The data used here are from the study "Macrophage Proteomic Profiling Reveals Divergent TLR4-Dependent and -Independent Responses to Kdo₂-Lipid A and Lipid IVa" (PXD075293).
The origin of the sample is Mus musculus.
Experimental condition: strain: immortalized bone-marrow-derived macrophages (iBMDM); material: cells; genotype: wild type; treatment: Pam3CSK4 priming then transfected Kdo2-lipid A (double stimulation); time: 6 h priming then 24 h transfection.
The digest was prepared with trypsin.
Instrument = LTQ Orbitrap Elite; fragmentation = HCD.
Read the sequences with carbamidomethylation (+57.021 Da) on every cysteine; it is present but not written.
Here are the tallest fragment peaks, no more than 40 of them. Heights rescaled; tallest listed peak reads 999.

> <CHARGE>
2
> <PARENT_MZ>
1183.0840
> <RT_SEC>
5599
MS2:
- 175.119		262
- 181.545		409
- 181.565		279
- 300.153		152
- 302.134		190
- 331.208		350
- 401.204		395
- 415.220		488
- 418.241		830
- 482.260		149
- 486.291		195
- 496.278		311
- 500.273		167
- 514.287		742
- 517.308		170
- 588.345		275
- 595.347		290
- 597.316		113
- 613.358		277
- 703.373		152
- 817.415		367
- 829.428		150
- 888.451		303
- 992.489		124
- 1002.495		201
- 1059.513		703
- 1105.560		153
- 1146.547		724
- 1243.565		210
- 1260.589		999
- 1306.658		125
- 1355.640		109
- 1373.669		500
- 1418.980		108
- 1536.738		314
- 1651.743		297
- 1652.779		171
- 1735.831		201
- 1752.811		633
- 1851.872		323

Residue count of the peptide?
Its length is 23 residues.

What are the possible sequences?
LTEAVVTDYLNSGNANDAVSGVR
Conf.: secure

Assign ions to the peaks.
| m/z | ion |
|---|---|
| 175.12 | y1 |
| 300.15 | int EAV |
| 302.13 | int TEA |
| 331.21 | y3 |
| 401.20 | int TEAV |
| 415.22 | b4 |
| 418.24 | y4 |
| 486.29 | a5 |
| 496.28 | b5-H2O |
| 514.29 | b5 |
| 517.31 | y5 |
| 588.35 | y6 |
| 595.35 | b6-H2O |
| 613.36 | b6 |
| 703.37 | y7 |
| 817.42 | y8 |
| 829.43 | b8 |
| 888.45 | y9 |
| 992.49 | b9 |
| 1002.50 | y10 |
| 1059.51 | y11 |
| 1146.55 | y12 |
| 1243.57 | y13-NH3 |
| 1260.59 | y13 |
| 1306.66 | b12 |
| 1373.67 | y14 |
| 1536.74 | y15 |
| 1752.81 | y17 |
| 1851.87 | y18 |

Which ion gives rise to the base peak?
What appears at m/z 1260.589 is y13, namely the last 13 residues (NSGNANDAVSGVR), charge 1+.

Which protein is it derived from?
Eukaryotic translation initiation factor 4 gamma 2 (Eif4g2, Q62448), residues 546 to 568.